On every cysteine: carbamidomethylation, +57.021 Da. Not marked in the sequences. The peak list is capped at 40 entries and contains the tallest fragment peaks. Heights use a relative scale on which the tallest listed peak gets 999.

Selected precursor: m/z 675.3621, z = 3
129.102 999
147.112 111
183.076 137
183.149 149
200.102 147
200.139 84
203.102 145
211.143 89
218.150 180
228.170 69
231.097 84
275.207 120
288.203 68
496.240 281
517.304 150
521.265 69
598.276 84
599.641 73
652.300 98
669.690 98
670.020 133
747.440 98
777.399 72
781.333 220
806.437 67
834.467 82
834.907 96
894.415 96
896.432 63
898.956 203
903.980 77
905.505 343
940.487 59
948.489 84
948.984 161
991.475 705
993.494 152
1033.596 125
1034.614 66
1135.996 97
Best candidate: KVKDYISAKPLEMSSEAK
How sure: very strong
Runners-up: none found
Mods: none; Theoretical neutral mass: 2023.0660 Da; Explained intensity: 75%; From protein: StAR-related lipid transfer protein 7, mitochondrial (STARD7, Q9NQZ5); Protein's organism: Homo sapiens; Observed mass: 2023.064 Da; Residues the ladder does not order: Y5-I6, M13-E16
Interpreted peaks: 129.102 is y1-H2O, 147.112 is y1, 200.139 is y2-H2O, 211.143 is b2-NH3, 218.150 is y2, 228.170 is b2, 496.240 is y9²⁺, 517.304 is b9²⁺, 599.641 is y16³⁺, 652.300 is y6, 669.690 is prec-NH3³⁺, 670.020 is prec-NH3³⁺ isotope, 747.440 is b6, 777.399 is y14²⁺, 781.333 is y7, 834.467 is b7, 834.907 is y15²⁺, 894.415 is y8, 898.956 is y16²⁺, 905.505 is b8, 948.489 is y17²⁺, 948.984 is y17²⁺ isotope, 991.475 is y9, 1033.596 is b9

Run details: The sample analysed here came from Homo sapiens. For these spectra the fragmentation method was HCD.